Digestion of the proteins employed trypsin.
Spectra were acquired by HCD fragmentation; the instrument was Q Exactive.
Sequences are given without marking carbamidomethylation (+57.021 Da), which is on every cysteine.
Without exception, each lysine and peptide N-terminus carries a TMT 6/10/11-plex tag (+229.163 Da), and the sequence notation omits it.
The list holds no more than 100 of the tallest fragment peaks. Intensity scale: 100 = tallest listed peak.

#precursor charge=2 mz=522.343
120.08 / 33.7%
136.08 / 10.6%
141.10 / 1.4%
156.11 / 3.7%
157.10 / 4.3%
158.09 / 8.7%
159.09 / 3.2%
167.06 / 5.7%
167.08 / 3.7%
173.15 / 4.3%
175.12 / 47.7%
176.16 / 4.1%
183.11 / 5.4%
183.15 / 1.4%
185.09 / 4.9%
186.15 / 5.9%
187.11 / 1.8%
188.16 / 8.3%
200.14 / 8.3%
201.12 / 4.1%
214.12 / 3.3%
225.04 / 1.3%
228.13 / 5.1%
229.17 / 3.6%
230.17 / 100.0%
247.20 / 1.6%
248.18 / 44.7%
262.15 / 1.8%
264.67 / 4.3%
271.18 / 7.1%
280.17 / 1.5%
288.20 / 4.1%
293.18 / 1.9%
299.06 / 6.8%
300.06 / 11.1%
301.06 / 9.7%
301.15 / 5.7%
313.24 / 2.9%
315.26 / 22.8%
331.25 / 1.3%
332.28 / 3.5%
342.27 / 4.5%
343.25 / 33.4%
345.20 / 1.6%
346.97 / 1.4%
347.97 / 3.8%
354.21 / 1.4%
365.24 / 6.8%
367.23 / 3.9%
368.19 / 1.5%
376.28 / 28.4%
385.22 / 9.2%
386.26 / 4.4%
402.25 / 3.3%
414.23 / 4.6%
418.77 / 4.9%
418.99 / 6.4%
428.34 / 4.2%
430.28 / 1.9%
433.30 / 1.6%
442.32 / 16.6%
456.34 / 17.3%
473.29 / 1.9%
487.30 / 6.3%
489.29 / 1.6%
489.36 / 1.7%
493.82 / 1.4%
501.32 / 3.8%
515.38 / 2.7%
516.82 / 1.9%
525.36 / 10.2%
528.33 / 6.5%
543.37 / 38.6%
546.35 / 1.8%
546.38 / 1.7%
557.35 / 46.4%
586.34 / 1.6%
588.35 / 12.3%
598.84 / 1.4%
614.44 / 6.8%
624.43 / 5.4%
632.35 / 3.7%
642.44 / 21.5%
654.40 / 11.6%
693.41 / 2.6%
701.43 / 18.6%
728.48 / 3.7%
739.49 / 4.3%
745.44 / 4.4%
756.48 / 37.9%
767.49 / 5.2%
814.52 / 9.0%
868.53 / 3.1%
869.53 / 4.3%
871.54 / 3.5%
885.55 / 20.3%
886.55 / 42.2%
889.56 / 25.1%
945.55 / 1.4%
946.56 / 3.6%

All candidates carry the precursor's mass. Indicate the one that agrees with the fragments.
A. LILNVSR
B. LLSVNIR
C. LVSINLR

Option B. b and y ions matched: 6 for A, 11 for B and 8 for C.

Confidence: 0.99
Identified fragments:
ion	m/z
y(1)-NH3	158.09
y(1)	175.12
intact tag	230.17
y(2)-NH3	271.18
y(2)	288.20
SVN internal	301.15
a(1)	315.26
b(1)	343.25
y(3)-NH3	385.22
y(3)	402.25
LSVN internal	414.23
a(2)	428.34
b(2)	456.34
y(4)	501.32
a(3)	515.38
b(3)-H2O	525.36
b(3)	543.37
y(5)	588.35
a(4)	614.44
b(4)-H2O	624.43
b(4)	642.44
y(6)	701.43
a(5)	728.48
b(5)	756.48